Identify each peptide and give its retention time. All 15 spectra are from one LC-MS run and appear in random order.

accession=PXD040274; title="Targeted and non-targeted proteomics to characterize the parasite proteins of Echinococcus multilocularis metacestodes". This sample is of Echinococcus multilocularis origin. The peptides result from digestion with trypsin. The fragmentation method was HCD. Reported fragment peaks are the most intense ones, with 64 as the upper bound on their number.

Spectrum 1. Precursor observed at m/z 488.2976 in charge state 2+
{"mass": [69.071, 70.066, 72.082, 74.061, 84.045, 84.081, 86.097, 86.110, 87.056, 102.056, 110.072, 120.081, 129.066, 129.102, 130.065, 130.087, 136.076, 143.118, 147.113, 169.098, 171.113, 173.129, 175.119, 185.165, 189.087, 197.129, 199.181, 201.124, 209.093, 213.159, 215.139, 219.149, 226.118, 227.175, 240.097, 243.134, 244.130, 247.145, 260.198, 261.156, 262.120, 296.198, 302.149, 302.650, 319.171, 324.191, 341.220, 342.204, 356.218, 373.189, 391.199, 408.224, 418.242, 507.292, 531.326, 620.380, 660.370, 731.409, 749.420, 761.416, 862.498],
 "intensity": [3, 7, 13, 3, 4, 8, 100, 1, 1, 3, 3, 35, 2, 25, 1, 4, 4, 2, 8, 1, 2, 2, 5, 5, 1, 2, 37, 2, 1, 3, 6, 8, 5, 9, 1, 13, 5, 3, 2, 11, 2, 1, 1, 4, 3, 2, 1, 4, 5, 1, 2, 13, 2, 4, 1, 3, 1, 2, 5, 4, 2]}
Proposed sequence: IIELVFNK, probability 99%
Fragment matches: 147.11 = y(1), 261.16 = y(2), 408.22 = y(3), 507.29 = y(4), 620.38 = y(5), 749.42 = y(6), 862.50 = y(7), 227.18 = b(2), 356.22 = b(3), 129.10 = y(1)-H2O, 130.09 = y(1)-NH3, 244.13 = y(2)-NH3, 391.20 = y(3)-NH3, 731.41 = y(6)-H2O, 199.18 = a(2), 185.17 = LV-CO internal, 213.16 = LV internal, 215.14 = IE-CO internal, 219.15 = VF-CO internal, 243.13 = IE internal, 247.15 = VF internal, 262.12 = FN internal, 324.19 = ELV-H2O internal, 342.20 = ELV internal, 72.08 = Imm-V, 84.05 = Imm-E-H2O, 84.08 = Imm-K-NH3, 86.10 = Imm-L/I, 87.06 = Imm-N, 102.06 = Imm-E, 120.08 = Imm-F
Eluted at 33.4 min

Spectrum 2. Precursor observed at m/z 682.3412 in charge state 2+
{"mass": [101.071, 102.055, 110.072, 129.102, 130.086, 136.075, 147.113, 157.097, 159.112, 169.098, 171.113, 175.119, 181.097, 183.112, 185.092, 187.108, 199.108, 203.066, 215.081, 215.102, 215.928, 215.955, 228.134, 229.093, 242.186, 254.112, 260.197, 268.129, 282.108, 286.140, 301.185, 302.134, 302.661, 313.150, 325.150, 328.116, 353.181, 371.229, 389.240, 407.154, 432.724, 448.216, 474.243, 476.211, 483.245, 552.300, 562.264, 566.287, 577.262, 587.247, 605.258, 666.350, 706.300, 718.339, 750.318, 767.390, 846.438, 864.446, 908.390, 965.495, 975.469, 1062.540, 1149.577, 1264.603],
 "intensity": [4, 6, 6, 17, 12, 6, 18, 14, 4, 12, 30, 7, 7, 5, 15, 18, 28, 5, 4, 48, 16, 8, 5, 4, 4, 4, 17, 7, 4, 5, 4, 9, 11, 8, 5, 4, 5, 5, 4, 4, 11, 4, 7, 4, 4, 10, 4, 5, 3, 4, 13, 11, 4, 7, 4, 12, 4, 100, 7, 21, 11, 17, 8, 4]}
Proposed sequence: VDSPTPTNYELK, probability 99%
Fragment matches: 147.11 = y(1), 260.20 = y(2), 389.24 = y(3), 552.30 = y(4), 666.35 = y(5), 767.39 = y(6), 864.45 = y(7), 432.72 = y(7)^2+, 965.50 = y(8), 483.25 = y(8)^2+, 1062.54 = y(9), 1149.58 = y(10), 1264.60 = y(11), 215.10 = b(2), 302.13 = b(3), 129.10 = y(1)-H2O, 130.09 = y(1)-NH3, 242.19 = y(2)-H2O, 371.23 = y(3)-H2O, 846.44 = y(7)-H2O, 474.24 = y(8)-H2O^2+, 566.29 = y(10)-H2O^2+, 187.11 = a(2), 157.10 = SP-CO internal, 171.11 = PT-CO internal, 181.10 = PT-H2O internal, 185.09 = SP internal, 199.11 = PT internal, 203.07 = DS internal, 268.13 = SPT-H2O internal, 286.14 = SPT internal, 313.15 = PTN internal, 407.15 = NYE internal, 476.21 = PTNY internal, 605.26 = PTNYE internal, 718.34 = PTNYEL internal, 102.06 = Imm-E, 136.08 = Imm-Y
Eluted at 23.9 min

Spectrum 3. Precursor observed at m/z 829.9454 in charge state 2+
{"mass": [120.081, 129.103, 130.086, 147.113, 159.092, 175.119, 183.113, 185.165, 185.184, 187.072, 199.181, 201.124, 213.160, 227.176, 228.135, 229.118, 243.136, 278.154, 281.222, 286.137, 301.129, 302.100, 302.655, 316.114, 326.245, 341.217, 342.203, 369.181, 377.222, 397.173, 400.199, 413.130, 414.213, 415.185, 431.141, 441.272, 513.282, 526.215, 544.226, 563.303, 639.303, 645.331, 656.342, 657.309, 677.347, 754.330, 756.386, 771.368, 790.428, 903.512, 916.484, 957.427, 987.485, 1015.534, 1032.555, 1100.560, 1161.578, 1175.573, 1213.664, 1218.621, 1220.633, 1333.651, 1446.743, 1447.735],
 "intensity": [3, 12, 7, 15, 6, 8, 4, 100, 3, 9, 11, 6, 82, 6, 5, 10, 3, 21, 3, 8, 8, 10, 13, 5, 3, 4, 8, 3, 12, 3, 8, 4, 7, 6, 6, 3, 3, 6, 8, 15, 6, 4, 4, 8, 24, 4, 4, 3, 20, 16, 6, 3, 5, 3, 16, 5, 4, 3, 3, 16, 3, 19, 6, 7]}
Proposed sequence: VLLDGEELLNWVMK, probability 99%
Fragment matches: 147.11 = y(1), 278.15 = y(2), 377.22 = y(3), 563.30 = y(4), 677.35 = y(5), 790.43 = y(6), 903.51 = y(7), 1032.56 = y(8), 1218.62 = y(10), 1333.65 = y(11), 1446.74 = y(12), 213.16 = b(2), 326.25 = b(3), 441.27 = b(4), 756.39 = b(7), 129.10 = y(1)-H2O, 130.09 = y(1)-NH3, 1015.53 = y(8)-NH3, 185.17 = a(2), 187.07 = GE internal, 199.18 = LL-CO internal, 201.12 = LD-CO internal, 227.18 = LL internal, 228.14 = LN internal, 229.12 = LD internal, 243.14 = EL internal, 301.13 = NW internal, 302.10 = DGE internal, 316.11 = GEE internal, 341.22 = LLN internal, 342.20 = LLD internal, 400.20 = NWV internal, 414.21 = LNW internal, 415.19 = LDGE internal, 431.14 = DGEE internal, 513.28 = LNWV internal, 159.09 = Imm-W, 1447.74 = y(12) iso1
Eluted at 49.9 min

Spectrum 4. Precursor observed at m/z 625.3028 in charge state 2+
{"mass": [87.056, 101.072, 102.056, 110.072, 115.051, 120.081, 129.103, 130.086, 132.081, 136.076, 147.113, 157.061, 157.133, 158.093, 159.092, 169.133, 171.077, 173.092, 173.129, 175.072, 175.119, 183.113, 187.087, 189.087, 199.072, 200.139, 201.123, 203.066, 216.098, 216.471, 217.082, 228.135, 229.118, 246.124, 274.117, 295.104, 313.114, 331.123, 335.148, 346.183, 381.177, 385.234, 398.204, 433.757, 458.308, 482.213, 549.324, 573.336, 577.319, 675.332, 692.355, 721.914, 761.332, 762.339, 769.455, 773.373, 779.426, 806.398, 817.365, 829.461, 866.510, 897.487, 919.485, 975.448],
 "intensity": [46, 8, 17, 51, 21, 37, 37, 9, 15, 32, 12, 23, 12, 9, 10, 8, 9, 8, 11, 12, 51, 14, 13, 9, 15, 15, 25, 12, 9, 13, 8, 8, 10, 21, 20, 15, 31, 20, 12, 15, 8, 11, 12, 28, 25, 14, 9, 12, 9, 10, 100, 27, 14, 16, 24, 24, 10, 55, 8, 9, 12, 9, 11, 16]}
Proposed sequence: ESNINPLFC[+57.0215]R, probability 99%
Fragment matches: 175.12 = y(1), 335.15 = y(2), 482.21 = y(3), 692.36 = y(5), 806.40 = y(6), 919.49 = y(7), 217.08 = b(2), 331.12 = b(3), 158.09 = y(1)-NH3, 675.33 = y(5)-NH3, 199.07 = b(2)-H2O, 313.11 = b(3)-H2O, 102.06 = a(1), 189.09 = a(2), 87.06 = Imm-N, 120.08 = Imm-F
Eluted at 28.8 min

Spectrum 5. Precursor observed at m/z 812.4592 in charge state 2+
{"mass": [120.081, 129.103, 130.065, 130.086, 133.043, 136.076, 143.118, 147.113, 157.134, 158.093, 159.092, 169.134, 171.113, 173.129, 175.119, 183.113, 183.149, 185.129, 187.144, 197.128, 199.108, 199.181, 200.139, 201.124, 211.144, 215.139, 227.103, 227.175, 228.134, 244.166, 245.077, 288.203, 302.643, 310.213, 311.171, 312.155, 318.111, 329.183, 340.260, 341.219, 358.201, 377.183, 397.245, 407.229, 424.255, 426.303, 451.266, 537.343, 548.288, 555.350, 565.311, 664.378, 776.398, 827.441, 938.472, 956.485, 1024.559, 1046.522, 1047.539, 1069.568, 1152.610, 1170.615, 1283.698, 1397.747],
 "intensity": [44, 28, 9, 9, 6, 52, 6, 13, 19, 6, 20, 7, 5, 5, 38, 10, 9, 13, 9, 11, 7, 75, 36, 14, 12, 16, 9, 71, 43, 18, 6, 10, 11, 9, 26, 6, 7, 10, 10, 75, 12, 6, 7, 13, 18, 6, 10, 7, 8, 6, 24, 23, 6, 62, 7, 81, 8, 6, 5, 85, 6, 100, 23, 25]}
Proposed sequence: LLNLTLEYVNYLR, probability 99%
Fragment matches: 175.12 = y(1), 288.20 = y(2), 451.27 = y(3), 565.31 = y(4), 664.38 = y(5), 827.44 = y(6), 956.49 = y(7), 1069.57 = y(8), 1170.62 = y(9), 1283.70 = y(10), 1397.75 = y(11), 227.18 = b(2), 341.22 = b(3), 555.35 = b(5), 158.09 = y(1)-NH3, 548.29 = y(4)-NH3, 938.47 = y(7)-H2O, 1152.61 = y(9)-H2O, 537.34 = b(5)-H2O, 199.18 = a(2), 187.14 = LT-CO internal, 197.13 = LT-H2O internal, 200.14 = LN-CO internal, 215.14 = LT internal, 228.13 = LN internal, 311.17 = NLT-H2O internal, 329.18 = NLT internal, 377.18 = YVN internal, 136.08 = Imm-Y
Eluted at 45.3 min

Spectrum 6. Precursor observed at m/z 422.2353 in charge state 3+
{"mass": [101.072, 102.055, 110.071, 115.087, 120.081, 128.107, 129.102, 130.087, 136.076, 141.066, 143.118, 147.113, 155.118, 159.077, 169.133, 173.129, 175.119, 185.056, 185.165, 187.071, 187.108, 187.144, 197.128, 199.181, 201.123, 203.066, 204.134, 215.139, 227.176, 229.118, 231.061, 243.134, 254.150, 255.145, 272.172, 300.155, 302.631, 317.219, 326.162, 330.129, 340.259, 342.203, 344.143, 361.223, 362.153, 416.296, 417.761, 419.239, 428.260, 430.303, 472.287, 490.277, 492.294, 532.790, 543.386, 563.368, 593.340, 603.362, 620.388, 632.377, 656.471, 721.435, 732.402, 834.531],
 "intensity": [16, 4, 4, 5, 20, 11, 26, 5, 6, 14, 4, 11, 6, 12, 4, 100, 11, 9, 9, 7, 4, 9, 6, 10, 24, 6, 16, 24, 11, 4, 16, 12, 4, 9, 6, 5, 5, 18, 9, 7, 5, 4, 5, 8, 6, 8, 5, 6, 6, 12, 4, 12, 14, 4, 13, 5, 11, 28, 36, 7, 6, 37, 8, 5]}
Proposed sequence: TVDDLTGFLRK, probability 99%
Fragment matches: 147.11 = y(1), 416.30 = y(3), 563.37 = y(4), 620.39 = y(5), 721.44 = y(6), 361.22 = y(6)^2+, 834.53 = y(7), 417.76 = y(7)^2+, 532.79 = y(9)^2+, 201.12 = b(2), 129.10 = y(1)-H2O, 130.09 = y(1)-NH3, 603.36 = y(5)-NH3, 173.13 = a(2), 330.13 = VDD internal, 344.14 = DDL internal, 120.08 = Imm-F
Eluted at 31.8 min

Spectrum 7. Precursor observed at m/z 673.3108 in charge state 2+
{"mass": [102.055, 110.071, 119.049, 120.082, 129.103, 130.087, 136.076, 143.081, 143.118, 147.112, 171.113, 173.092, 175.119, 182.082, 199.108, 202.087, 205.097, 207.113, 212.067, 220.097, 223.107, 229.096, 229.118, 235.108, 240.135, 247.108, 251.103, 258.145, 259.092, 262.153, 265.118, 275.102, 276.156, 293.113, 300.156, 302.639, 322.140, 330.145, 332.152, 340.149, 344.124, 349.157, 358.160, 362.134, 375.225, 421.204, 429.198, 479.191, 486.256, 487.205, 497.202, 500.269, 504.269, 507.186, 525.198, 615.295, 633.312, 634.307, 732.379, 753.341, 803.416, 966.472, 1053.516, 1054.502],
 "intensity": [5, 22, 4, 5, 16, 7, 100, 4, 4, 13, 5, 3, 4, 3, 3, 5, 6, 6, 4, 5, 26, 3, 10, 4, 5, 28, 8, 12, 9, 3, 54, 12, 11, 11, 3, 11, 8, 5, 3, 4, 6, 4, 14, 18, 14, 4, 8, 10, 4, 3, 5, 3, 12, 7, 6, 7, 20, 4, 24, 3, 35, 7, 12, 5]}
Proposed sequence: EYSYAVEEVEK, probability 99%
Fragment matches: 147.11 = y(1), 276.16 = y(2), 375.23 = y(3), 504.27 = y(4), 633.31 = y(5), 732.38 = y(6), 803.42 = y(7), 966.47 = y(8), 1053.52 = y(9), 293.11 = b(2), 129.10 = y(1)-H2O, 130.09 = y(1)-NH3, 258.15 = y(2)-H2O, 486.26 = y(4)-H2O, 615.30 = y(5)-H2O, 275.10 = b(2)-H2O, 362.13 = b(3)-H2O, 525.20 = b(4)-H2O, 102.06 = a(1), 265.12 = a(2), 143.12 = AV-CO internal, 171.11 = AV internal, 207.11 = YA-CO internal, 223.11 = YS-CO internal, 229.12 = VE internal, 235.11 = YA internal, 251.10 = YS internal, 259.09 = EE internal, 300.16 = AVE internal, 322.14 = SYA internal, 340.15 = VEE-H2O internal, 358.16 = VEE internal, 429.20 = AVEE internal, 487.21 = EEVE internal, 136.08 = Imm-Y
Eluted at 24.8 min

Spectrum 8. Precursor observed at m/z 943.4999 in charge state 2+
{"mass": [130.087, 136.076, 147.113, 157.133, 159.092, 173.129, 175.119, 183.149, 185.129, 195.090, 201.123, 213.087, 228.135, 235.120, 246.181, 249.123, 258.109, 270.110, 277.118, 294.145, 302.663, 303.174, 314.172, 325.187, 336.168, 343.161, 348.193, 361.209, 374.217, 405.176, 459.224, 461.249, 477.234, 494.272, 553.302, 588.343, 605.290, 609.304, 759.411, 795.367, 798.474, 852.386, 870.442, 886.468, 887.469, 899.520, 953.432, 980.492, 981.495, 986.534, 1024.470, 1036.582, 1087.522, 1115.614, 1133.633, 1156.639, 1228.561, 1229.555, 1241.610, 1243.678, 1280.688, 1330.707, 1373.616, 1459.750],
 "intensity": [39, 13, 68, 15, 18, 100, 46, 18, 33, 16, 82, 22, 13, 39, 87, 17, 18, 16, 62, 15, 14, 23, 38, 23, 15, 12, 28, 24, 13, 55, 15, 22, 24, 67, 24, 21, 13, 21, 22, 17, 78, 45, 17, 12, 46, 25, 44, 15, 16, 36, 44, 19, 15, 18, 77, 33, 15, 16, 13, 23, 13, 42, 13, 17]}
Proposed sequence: LAELESSGLVQNALSAGAR, probability 99%
Fragment matches: 175.12 = y(1), 303.17 = y(3), 374.22 = y(4), 461.25 = y(5), 759.41 = y(8), 887.47 = y(9), 986.53 = y(10), 1156.64 = y(12), 1243.68 = y(13), 1330.71 = y(14), 1459.75 = y(15), 185.13 = b(2), 314.17 = b(3), 870.44 = y(9)-NH3, 157.13 = a(2)
Likely interfering peptide: TVFEQFPHTPINIDVK (2+), giving 147.11 = y(1), 201.12 = b(2), 246.18 = y(2), 348.19 = b(3), 361.21 = y(3), 477.23 = b(4), 605.29 = b(5), 798.47 = y(7), 899.52 = y(8), 1036.58 = y(9), 1087.52 = b(9), 1133.63 = y(10)
Eluted at 36.6 min

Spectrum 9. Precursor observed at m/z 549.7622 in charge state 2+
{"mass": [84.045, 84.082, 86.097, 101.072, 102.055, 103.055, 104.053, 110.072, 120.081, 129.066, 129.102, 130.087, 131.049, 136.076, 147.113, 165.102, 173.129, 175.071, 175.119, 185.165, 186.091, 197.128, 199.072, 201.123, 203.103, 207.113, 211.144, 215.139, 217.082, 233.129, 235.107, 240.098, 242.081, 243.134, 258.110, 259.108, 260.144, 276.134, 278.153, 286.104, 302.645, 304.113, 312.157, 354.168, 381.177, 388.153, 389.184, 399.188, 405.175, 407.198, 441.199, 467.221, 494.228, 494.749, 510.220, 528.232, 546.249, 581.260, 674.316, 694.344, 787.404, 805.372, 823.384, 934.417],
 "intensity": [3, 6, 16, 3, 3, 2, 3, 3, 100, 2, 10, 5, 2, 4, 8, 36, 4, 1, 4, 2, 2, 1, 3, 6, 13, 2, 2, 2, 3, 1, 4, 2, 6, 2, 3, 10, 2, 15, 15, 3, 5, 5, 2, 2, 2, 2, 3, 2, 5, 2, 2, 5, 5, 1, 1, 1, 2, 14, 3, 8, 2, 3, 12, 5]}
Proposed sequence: FQEISSEMK, probability 99%
Fragment matches: 147.11 = y(1), 278.15 = y(2), 407.20 = y(3), 494.23 = y(4), 581.26 = y(5), 694.34 = y(6), 823.38 = y(7), 276.13 = b(2), 405.18 = b(3), 129.10 = y(1)-H2O, 130.09 = y(1)-NH3, 260.14 = y(2)-H2O, 389.18 = y(3)-H2O, 805.37 = y(7)-H2O, 934.42 = y(8)-NH3, 467.22 = y(8)-H2O^2+, 259.11 = b(2)-NH3, 388.15 = b(3)-NH3, 674.32 = b(6)-H2O, 173.13 = IS-CO internal, 175.07 = SS internal, 199.07 = SE-H2O internal, 201.12 = IS internal, 215.14 = EI-CO internal, 217.08 = SE internal, 240.10 = QE-H2O internal, 243.13 = EI internal, 258.11 = QE internal, 286.10 = SSE-H2O internal, 304.11 = SSE internal, 84.05 = Imm-E-H2O, 84.08 = Imm-K-NH3, 86.10 = Imm-L/I, 101.07 = Imm-Q, 102.06 = Imm-E, 104.05 = Imm-M, 120.08 = Imm-F
Eluted at 21.5 min

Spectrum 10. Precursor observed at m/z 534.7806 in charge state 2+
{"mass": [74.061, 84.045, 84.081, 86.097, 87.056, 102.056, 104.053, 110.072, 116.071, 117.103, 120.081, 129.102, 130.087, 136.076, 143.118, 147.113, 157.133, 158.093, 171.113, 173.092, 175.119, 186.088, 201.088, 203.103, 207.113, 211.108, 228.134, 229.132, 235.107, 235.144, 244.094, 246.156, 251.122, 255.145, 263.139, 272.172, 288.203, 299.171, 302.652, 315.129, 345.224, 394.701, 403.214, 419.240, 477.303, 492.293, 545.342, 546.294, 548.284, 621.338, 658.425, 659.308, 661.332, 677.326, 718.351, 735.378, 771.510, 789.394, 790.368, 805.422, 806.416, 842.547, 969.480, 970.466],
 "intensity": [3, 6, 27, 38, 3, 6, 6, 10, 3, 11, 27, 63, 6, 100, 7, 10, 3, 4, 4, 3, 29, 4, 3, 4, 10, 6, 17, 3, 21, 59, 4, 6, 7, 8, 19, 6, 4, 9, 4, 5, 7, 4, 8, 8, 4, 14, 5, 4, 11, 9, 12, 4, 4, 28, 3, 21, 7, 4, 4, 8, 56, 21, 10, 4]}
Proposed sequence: VYANEFVAR, probability 90%
Fragment matches: 175.12 = y(1), 246.16 = y(2), 345.22 = y(3), 492.29 = y(4), 621.34 = y(5), 735.38 = y(6), 806.42 = y(7), 969.48 = y(8), 263.14 = b(2), 158.09 = y(1)-NH3, 229.13 = y(2)-NH3, 718.35 = y(6)-NH3, 789.39 = y(7)-NH3, 235.14 = a(2), 143.12 = VA-CO internal, 171.11 = VA internal, 186.09 = AN internal, 207.11 = YA-CO internal, 235.11 = YA internal, 244.09 = NE internal, 315.13 = ANE internal, 84.05 = Imm-E-H2O, 87.06 = Imm-N, 102.06 = Imm-E, 120.08 = Imm-F, 136.08 = Imm-Y
Eluted at 23.7 min

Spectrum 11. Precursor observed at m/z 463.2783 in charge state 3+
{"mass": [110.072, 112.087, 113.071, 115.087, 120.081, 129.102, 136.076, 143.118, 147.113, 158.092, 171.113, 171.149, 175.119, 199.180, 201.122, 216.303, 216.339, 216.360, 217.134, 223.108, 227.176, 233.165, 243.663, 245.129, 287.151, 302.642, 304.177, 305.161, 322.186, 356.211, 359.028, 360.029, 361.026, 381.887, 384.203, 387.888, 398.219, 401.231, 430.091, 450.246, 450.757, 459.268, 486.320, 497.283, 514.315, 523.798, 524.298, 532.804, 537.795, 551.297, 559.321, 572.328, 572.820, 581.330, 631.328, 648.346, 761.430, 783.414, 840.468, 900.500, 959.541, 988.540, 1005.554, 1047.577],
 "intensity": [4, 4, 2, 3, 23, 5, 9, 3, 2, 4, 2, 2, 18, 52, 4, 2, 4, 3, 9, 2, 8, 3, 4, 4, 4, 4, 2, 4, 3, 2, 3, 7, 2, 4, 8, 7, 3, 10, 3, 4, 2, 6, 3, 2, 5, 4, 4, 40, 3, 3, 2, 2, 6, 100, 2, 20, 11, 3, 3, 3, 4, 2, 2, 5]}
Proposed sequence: LIPFRIPTQFR, probability 99%
Fragment matches: 175.12 = y(1), 322.19 = y(2), 450.25 = y(3), 551.30 = y(4), 648.35 = y(5), 761.43 = y(6), 459.27 = y(7)^2+, 532.80 = y(8)^2+, 581.33 = y(9)^2+, 387.89 = y(9)^3+, 227.18 = b(2), 158.09 = y(1)-NH3, 304.18 = y(2)-H2O, 305.16 = y(2)-NH3, 900.50 = y(7)-NH3, 450.76 = y(7)-NH3^2+, 1047.58 = y(8)-NH3, 523.80 = y(8)-H2O^2+, 572.33 = y(9)-H2O^2+, 572.82 = y(9)-NH3^2+, 199.18 = a(2), 217.13 = PF-CO internal, 245.13 = PF internal, 401.23 = PFR internal, 514.32 = IPFR internal, 112.09 = Imm-R-NH3, 120.08 = Imm-F, 524.30 = y(8)-H2O^2+ iso1
Eluted at 37.7 min

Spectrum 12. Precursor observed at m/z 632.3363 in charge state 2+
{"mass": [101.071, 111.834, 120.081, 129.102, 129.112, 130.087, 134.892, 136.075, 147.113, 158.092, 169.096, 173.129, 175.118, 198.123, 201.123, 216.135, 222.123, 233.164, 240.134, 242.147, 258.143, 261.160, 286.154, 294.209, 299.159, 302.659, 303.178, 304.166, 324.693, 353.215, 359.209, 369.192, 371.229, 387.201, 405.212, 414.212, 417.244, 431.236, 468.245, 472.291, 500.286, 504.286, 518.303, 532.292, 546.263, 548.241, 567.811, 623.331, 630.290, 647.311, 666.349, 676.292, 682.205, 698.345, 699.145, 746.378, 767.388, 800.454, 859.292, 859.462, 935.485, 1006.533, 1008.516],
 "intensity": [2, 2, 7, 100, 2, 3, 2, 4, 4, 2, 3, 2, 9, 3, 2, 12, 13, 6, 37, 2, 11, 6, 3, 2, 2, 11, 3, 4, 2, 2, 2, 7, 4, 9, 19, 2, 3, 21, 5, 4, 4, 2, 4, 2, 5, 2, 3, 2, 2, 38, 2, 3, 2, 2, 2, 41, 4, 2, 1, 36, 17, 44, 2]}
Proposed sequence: EKFLVTDQQR, probability 99%
Fragment matches: 175.12 = y(1), 303.18 = y(2), 431.24 = y(3), 546.26 = y(4), 647.31 = y(5), 746.38 = y(6), 859.46 = y(7), 1006.53 = y(8), 567.81 = y(9)^2+, 258.14 = b(2), 405.21 = b(3), 518.30 = b(4), 158.09 = y(1)-NH3, 286.15 = y(2)-NH3, 414.21 = y(3)-NH3, 630.29 = y(5)-NH3, 240.13 = b(2)-H2O, 387.20 = b(3)-H2O, 500.29 = b(4)-H2O, 623.33 = precursor-H2O^2+, 173.13 = VT-CO internal, 201.12 = VT internal, 233.16 = FL-CO internal, 261.16 = FL internal, 101.07 = Imm-Q, 120.08 = Imm-F, 129.11 = Imm-R
Eluted at 19.4 min

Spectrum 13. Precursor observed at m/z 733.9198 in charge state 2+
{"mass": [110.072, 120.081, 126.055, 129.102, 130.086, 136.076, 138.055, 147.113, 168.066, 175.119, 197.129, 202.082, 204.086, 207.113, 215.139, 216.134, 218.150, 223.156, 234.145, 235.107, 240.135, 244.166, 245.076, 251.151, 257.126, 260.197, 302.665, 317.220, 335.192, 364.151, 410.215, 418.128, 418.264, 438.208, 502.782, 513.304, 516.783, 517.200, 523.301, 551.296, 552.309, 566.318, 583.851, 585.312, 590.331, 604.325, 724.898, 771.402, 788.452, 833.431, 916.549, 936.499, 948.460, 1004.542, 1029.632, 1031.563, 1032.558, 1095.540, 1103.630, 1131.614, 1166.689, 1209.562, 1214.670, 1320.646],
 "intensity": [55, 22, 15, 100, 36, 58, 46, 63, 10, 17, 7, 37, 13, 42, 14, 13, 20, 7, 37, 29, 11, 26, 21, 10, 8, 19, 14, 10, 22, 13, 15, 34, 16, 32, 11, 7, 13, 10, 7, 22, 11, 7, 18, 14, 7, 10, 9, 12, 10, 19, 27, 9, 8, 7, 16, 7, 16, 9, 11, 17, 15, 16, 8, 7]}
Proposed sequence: SNVHLKQEISALK, probability 99%
Fragment matches: 147.11 = y(1), 260.20 = y(2), 418.26 = y(4), 788.45 = y(7), 916.55 = y(8), 1029.63 = y(9), 1166.69 = y(10), 583.85 = y(10)^2+, 202.08 = b(2), 438.21 = b(4), 551.30 = b(5), 936.50 = b(8), 604.33 = b(11)^2+, 129.10 = y(1)-H2O, 130.09 = y(1)-NH3, 1031.56 = b(9)-H2O, 516.78 = b(9)-NH3^2+, 410.22 = a(4), 523.30 = a(5), 110.07 = Imm-H
Eluted at 21.2 min

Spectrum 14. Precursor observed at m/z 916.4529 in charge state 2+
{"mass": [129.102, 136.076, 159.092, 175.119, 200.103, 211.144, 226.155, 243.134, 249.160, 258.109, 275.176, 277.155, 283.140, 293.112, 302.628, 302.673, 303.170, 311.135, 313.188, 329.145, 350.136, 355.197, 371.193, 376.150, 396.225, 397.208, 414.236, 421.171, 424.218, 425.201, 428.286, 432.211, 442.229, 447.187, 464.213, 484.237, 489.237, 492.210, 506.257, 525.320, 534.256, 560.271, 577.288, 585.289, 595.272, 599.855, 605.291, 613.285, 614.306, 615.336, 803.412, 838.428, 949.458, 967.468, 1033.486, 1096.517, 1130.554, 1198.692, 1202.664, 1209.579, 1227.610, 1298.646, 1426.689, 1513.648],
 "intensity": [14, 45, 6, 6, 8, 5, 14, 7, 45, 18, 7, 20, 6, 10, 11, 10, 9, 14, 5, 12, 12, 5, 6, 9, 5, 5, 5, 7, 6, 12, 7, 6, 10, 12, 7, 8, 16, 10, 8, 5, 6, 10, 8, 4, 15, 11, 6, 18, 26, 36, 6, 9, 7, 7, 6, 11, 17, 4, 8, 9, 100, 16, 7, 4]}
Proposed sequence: LYEGAAPPTESTPKEEL, probability 99%
Fragment matches: 615.34 = y(5), 803.41 = y(7), 1033.49 = y(9), 1130.55 = y(10), 1227.61 = y(11), 614.31 = y(11)^2+, 1298.65 = y(12), 1426.69 = y(14), 277.16 = b(2), 534.26 = b(5), 605.29 = b(6), 243.13 = y(2)-H2O, 1209.58 = y(11)-H2O, 249.16 = a(2), 506.26 = a(5), 200.10 = GAA internal, 226.16 = PK internal, 258.11 = EGA internal, 293.11 = YE internal, 329.15 = EGAA internal, 350.14 = YEG internal, 355.20 = PKE internal, 414.24 = STPK internal, 421.17 = YEGA internal, 425.20 = PPTE internal, 484.24 = PKEE internal, 613.29 = PPTEST internal, 136.08 = Imm-Y
Eluted at 27.4 min

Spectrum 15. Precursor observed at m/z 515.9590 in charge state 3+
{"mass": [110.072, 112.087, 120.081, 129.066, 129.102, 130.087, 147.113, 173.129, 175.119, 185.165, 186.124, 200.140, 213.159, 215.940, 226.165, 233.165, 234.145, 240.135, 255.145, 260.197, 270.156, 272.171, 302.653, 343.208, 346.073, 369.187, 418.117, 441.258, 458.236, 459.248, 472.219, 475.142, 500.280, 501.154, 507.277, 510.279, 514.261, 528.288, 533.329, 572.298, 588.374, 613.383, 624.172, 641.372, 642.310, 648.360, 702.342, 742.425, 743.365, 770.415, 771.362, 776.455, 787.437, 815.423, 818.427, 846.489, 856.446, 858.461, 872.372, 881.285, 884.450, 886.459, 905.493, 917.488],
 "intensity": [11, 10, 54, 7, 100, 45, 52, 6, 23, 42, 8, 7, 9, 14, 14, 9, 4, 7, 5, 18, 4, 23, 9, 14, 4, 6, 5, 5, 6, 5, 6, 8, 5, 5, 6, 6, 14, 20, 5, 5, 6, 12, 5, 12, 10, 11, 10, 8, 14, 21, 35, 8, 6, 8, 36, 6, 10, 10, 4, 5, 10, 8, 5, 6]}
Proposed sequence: RINGSIEKDTATIK, probability 99%
Fragment matches: 147.11 = y(1), 260.20 = y(2), 533.33 = y(5), 648.36 = y(6), 776.46 = y(7), 905.49 = y(8), 441.26 = b(4), 528.29 = b(5), 641.37 = b(6), 770.42 = b(7), 507.28 = b(9)^2+, 129.10 = y(1)-H2O, 130.09 = y(1)-NH3, 613.38 = a(6), 742.43 = a(7), 510.28 = precursor-NH3^3+, 112.09 = Imm-R-NH3
Eluted at 17.5 min